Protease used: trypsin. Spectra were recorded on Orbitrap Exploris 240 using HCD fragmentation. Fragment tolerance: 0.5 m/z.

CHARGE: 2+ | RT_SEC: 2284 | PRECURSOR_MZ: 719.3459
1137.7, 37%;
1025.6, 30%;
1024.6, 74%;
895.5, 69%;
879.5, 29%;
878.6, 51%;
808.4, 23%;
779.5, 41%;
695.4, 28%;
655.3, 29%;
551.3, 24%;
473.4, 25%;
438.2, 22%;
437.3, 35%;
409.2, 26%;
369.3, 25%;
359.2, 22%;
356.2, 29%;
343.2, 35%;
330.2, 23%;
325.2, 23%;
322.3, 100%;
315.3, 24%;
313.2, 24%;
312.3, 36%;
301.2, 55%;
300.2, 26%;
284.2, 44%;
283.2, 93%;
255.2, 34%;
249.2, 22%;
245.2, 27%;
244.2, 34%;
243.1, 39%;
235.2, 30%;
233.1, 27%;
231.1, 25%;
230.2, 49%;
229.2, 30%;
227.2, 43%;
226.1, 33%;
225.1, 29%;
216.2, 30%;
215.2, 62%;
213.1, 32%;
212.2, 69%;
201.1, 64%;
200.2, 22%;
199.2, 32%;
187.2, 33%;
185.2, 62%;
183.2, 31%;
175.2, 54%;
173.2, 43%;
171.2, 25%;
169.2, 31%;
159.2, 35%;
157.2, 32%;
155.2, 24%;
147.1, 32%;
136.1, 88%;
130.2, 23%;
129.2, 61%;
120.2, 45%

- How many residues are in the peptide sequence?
  13 residues long.

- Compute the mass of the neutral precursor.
  Take the m/z, subtract 1.00728, multiply what remains by 2, and you get 1436.677 Da.

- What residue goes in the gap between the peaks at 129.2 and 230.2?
  Gap of 101.0 observed, consistent with residue mass 101.0 for threonine (T).

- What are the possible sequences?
    AGTAIESIEEDFR, probability 0.99

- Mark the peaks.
  imm F at 120.2 | b2 at 129.2 | y1-H2O at 157.2 | y1 at 175.2 | b3-H2O at 212.2 | b3 at 230.2 | b4-H2O at 283.2 | b4 at 301.2 | y2 at 322.3 | y3 at 437.3 | y11 2+ at 655.3 | y5 at 695.4 | y6 at 808.4 | y7 at 895.5 | y8 at 1024.6 | y8 13C at 1025.6 | y9 at 1137.7

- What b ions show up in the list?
  b2, b3 and b4.

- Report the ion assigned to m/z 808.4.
  Ion: y6. m/z: 808.4. Corresponds to the last 6 residues (IEEDFR), charge 1+.